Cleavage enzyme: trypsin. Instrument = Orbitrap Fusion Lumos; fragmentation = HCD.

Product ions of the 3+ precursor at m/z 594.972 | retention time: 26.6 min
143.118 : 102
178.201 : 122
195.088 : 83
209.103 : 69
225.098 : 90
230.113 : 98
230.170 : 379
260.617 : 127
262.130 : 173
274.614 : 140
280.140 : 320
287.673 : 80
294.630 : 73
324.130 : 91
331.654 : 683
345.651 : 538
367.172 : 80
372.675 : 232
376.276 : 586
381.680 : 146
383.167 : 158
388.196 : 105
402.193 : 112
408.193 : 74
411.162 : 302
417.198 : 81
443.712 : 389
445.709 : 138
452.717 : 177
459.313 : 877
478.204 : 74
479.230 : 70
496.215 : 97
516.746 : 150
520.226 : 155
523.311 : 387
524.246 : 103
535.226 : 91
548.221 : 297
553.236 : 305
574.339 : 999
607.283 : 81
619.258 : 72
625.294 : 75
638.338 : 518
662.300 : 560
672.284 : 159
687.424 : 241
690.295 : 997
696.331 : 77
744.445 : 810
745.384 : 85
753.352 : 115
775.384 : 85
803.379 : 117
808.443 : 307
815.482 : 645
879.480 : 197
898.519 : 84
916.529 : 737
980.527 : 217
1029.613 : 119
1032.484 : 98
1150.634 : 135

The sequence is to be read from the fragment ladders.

Precursor m/z 594.972 at 3+ works out to 1781.894 Da neutral mass.

y-ion series, C-terminus onward, starting at 19.018 (water plus a proton):
y1 376.276: +357.258 = K(+229.16)
y2 523.311: +147.035 = M(+15.99)
y3 638.338: +115.027 = D
y5 808.443: +170.105 = a gap that could be A + V, or G + L/I
y6 879.480: +71.037 = A
y7 980.527: +101.047 = T
MH+ exceeds the last y ion by 802.37, corresponding to a gap, left open

From the N-terminus, the b series, with one proton (1.007) as its origin:
b ion 280.140: +279.133 = a gap, left open
b ion 367.172: +87.032 = S
b ion 496.215: +129.043 = E
b ion 553.236: +57.021 = G
b ion 690.295: +137.059 = H
b ion 803.379: +113.084 = L/I
b ion 1032.484: +229.105 = a gap that could be Q + T

b 1032.484 plus y 808.443 differs from the neutral mass plus two protons by 57.02 = G
b 1032.484 plus y 638.338 differs from the neutral mass plus two protons by 113.09 = L/I

So far the sequence reads [gap 279.133]SEGHLTAGLDM(ox)K(tmt), with masses in place of the unread parts. L is written for L/I.

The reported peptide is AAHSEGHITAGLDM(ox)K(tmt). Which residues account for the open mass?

The gap of 279.133 is AAH, calculated 279.133.
The whole peptide comes to 1781.893 Da, against 1781.894 measured.

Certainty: 99%
Ions assigned: 230.113 int. TAG, 230.170 cleaved tag, 262.130 b3-H2O, 280.140 b3, 324.130 int. EGH, 345.651 b7++, 367.172 b4, 376.276 y1, 402.193 b8++, 411.162 int. HSEG, 443.712 b9-H2O++, 452.717 b9++, 459.313 y2-CH4SO, 478.204 b5-H2O, 479.230 b10-H2O++, 496.215 b5, 516.746 b11++, 523.311 y2, 535.226 b6-H2O, 553.236 b6, 574.339 y3-CH4SO, 638.338 y3, 662.300 a7, 672.284 b7-H2O, 687.424 y4-CH4SO, 690.295 b7, 744.445 y5-CH4SO, 775.384 a8, 803.379 b8, 808.443 y5, 815.482 y6-CH4SO, 879.480 y6, 916.529 y7-CH4SO, 980.527 y7, 1029.613 y8-CH4SO, 1032.484 b11